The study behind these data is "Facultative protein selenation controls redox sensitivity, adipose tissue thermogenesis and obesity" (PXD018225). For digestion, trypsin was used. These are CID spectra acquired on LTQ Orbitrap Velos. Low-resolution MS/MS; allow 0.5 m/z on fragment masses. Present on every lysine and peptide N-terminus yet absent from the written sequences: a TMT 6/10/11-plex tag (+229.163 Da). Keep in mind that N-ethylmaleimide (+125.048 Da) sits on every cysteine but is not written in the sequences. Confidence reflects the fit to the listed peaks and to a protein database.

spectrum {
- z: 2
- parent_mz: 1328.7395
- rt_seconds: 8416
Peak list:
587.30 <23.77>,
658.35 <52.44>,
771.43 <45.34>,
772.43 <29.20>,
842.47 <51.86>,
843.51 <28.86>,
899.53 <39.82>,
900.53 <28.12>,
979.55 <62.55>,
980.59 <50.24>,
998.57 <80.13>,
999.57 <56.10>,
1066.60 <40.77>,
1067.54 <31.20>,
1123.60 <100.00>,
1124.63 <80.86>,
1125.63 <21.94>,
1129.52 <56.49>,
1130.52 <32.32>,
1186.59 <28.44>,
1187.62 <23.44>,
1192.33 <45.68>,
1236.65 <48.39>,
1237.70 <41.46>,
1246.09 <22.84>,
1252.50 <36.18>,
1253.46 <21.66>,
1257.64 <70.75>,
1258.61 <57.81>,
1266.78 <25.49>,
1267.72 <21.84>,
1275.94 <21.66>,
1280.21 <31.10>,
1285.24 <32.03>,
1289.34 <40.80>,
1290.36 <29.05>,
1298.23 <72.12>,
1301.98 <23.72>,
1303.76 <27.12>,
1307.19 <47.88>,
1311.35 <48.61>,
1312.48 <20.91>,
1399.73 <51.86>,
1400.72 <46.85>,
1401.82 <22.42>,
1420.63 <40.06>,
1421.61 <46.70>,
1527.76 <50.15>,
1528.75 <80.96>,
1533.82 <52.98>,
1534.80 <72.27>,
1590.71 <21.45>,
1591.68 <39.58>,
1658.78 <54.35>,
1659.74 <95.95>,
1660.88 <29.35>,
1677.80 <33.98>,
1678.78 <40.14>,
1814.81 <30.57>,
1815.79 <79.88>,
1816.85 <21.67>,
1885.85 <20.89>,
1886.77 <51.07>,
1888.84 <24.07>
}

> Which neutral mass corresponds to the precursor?
Multiplying (m/z − 1.00728) by 2 gives a neutral mass of 2655.464 Da.

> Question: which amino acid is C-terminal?
The residue is lysine (K).

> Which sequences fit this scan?
SAAAGALAGVMGAYLGSPIYMVK
Probability: 0.99

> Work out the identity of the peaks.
{"y8": 1123.60, "y8 iso1": 1124.63, "b10": 998.57, "b13": 1257.64, "y6": 979.55, "b13 iso1": 1258.61, "b11": 1129.52, "b10 iso1": 999.57, "y13": 1658.78, "b15": 1533.82, "b6": 658.35, "b8": 842.47, "y10": 1399.73, "y12": 1527.76, "y9": 1236.65, "y10 iso1": 1400.72, "b7": 771.43, "y9 iso1": 1237.70, "y7": 1066.60, "b17 iso1": 1678.78, "b14": 1420.63, "b9": 899.53, "b17": 1677.80, "b11 iso1": 1130.52, "y7 iso1": 1067.54, "y15": 1814.81, "b7 iso1": 772.43, "b8 iso1": 843.51, "b12": 1186.59, "b9 iso1": 900.53, "b5": 587.30, "b12 iso1": 1187.62, "b16": 1590.71, "y16": 1885.85}